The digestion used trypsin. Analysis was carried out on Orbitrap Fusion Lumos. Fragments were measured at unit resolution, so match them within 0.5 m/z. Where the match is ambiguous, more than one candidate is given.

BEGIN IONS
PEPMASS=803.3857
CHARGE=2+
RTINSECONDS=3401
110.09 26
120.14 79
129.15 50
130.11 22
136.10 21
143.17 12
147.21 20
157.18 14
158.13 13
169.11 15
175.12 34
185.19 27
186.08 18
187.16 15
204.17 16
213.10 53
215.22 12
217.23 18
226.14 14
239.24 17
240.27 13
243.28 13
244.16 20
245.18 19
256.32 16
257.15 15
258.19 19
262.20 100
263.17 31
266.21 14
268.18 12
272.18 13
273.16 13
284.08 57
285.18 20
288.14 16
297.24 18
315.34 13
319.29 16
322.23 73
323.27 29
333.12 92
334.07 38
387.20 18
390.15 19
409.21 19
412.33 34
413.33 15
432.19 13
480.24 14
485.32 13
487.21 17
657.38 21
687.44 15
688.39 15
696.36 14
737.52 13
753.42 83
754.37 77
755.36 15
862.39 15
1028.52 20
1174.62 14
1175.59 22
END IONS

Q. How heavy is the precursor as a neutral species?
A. It is 1604.757 Da, since (m/z − 1.00728) × 2 gives that value.

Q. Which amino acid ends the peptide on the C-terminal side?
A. K, lysine.

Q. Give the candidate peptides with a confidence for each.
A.
1. FNAVFC(cam)NPPFHQK (confidence 0.99)

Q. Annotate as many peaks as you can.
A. 110.09 H immonium, 129.15 y(1)-H2O, 147.21 y(1), 244.16 b(2)-H2O, 258.19 y(2)-NH3, 262.20 b(2), 333.12 b(3), 412.33 y(3), 432.19 b(4), 753.42 y(6), 1174.62 y(9)

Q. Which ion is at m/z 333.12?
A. The ion at m/z 333.12 is b(3), corresponding to the first 3 residues (FNA), charge 1+.